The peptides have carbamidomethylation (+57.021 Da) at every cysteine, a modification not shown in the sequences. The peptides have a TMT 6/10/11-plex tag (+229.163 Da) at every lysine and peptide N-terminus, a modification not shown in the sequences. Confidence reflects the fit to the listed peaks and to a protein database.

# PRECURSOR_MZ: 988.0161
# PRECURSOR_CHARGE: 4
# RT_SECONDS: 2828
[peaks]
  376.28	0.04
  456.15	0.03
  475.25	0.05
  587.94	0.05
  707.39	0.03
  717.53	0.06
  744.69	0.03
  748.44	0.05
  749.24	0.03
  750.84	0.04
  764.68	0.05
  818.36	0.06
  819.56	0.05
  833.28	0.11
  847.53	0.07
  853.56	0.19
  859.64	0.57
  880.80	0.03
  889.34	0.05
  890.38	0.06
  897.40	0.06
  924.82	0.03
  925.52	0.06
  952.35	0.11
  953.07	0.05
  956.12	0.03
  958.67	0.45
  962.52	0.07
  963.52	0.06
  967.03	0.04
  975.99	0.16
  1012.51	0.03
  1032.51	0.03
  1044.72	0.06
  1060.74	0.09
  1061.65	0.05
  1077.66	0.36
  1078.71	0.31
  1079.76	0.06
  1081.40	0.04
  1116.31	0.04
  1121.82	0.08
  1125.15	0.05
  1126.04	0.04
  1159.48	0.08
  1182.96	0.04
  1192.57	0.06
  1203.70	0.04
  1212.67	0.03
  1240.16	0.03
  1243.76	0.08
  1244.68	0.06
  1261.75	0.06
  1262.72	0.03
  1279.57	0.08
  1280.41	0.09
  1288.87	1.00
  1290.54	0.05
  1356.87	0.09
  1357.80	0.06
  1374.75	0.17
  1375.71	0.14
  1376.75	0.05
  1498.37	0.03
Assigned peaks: 376.28 = y1, 717.53 = y4, 748.44 = b4, 833.28 = y13 2+, 847.53 = b5, 853.56 = y22-NH3 3+ or y22-H2O 3+, 952.35 = y25-H2O 3+, 962.52 = b6, 975.99 = y16 2+, 1060.74 = y18 2+, 1077.66 = b7 or b18-H2O 2+, 1125.15 = y19 2+, 1243.76 = y9, 1244.68 = y9 M+1, 1261.75 = b9, 1262.72 = b9 M+1, 1356.87 = b10-H2O, 1357.80 = b10-H2O M+1, 1374.75 = b10, 1375.71 = b10 M+1
Rank 1: IIYEVDDPSLPNDEGITALHNAVCAGHTEIVK
Confidence in the match: high
Modified residues: only the fixed ones | Monoisotopic mass: 3948.0345 Da | Error: +0.2 ppm | Matched intensity: 33% | Bond coverage: 12 of 31 | Measured neutral mass: 3948.035 Da | Order taken from the database: I1-E4, D7-S9, P11-D13, G15-I16, T17-L19, H20-V23, C24-T28, E29-V31

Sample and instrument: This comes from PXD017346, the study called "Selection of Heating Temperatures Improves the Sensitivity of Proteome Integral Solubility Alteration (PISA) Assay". The material is from Homo sapiens. The peptides come from proteins digested with trypsin. The mass spectrometer used was Orbitrap Fusion, with CID as the fragmentation method. Fragment m/z values are accurate only to about 0.5.